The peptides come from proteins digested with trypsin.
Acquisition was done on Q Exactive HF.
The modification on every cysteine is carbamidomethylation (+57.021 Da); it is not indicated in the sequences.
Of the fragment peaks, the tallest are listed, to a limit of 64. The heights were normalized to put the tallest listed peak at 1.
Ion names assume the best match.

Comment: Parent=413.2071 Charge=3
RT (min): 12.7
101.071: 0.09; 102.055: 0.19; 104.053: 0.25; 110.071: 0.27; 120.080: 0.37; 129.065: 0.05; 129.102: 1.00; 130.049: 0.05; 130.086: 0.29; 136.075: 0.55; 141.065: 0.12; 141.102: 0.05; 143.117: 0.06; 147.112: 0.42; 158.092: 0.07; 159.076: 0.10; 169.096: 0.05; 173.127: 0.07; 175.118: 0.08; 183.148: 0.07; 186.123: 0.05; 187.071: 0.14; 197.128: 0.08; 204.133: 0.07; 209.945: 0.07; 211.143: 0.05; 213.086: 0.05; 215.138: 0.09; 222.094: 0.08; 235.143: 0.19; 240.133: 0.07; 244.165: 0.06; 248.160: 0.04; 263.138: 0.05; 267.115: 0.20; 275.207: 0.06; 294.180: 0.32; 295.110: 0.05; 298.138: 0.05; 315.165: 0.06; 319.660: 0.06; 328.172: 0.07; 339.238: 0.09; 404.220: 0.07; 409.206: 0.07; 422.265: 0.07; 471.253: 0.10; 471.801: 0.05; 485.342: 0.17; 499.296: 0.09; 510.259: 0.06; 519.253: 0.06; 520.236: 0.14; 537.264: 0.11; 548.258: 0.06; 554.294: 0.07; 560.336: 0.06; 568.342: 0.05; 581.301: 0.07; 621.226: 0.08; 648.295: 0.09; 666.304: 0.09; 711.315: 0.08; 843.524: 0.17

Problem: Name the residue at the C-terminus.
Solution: Lysine, written K.

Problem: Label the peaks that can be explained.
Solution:
y1: 147.112
y2: 294.180
y3: 409.206
y4: 537.264
y5: 666.304
b2: 186.123
b3: 315.165
b5: 471.253
y1-H2O: 129.102
y1-NH3: 130.086
y4-H2O: 519.253
y4-NH3: 520.236
y5-H2O: 648.295
b2-NH3: 169.096
b3-NH3: 298.138
b6-H2O: 554.294
Imm-Q: 101.071
Imm-E: 102.055
Imm-F: 120.080

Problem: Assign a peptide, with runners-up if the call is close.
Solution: KGEVGTEQDFK - firm, 99%

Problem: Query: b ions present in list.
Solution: b2, b3 and b5.

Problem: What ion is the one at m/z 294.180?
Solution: Peak m/z 294.180 -> y2: the last 2 residues (FK), charge 1+.

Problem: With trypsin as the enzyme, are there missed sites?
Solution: Missed sites: 1, after K1.